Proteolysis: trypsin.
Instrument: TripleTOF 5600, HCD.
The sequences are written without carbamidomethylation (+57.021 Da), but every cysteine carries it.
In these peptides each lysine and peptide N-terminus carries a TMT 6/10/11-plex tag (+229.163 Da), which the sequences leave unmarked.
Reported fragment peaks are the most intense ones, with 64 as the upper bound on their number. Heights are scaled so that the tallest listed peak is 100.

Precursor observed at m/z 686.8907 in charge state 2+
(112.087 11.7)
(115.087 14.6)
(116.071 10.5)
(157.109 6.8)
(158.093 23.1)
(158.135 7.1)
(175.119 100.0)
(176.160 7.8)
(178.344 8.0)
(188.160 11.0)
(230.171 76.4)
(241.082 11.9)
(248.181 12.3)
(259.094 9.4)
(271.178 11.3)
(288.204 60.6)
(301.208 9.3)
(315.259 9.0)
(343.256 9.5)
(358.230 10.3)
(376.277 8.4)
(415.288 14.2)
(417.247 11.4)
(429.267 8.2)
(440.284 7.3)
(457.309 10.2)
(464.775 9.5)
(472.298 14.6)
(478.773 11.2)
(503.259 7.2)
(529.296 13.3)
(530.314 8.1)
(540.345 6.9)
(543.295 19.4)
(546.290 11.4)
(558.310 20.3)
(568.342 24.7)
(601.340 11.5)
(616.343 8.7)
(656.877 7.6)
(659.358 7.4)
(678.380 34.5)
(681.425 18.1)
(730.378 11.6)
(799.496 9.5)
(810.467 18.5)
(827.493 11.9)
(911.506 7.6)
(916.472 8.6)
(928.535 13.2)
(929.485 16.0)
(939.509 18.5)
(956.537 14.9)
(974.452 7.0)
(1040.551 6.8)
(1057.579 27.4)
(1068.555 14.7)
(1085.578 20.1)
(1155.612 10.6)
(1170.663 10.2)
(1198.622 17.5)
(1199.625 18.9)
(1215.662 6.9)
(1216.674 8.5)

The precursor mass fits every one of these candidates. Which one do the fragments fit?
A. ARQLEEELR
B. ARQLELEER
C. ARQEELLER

A
Matches among the b and y ions: 12 for A, 6 for B and 7 for C.

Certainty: very strong, 99%
Fragment ions:
- y1, 175.119
- y2, 288.204
- y3, 417.247
- y4, 546.290
- y7, 916.472
- b1, 301.208
- b2, 457.309
- b5, 827.493
- b6, 956.537
- b6²⁺, 478.773
- b7, 1085.578
- b7²⁺, 543.295
- y1-H2O, 157.109
- y1-NH3, 158.093
- y2-NH3, 271.178
- b2-NH3, 440.284
- b3-NH3, 568.342
- b4-NH3, 681.425
- b5-NH3, 810.467
- b6-NH3, 939.509
- b7-NH3, 1068.555
- a5, 799.496
- a7, 1057.579
- prec-NH3²⁺, 678.380
- int EE-H2O, 241.082
- int EE, 259.094
- imm(R-NH3), 112.087
- intact tag, 230.171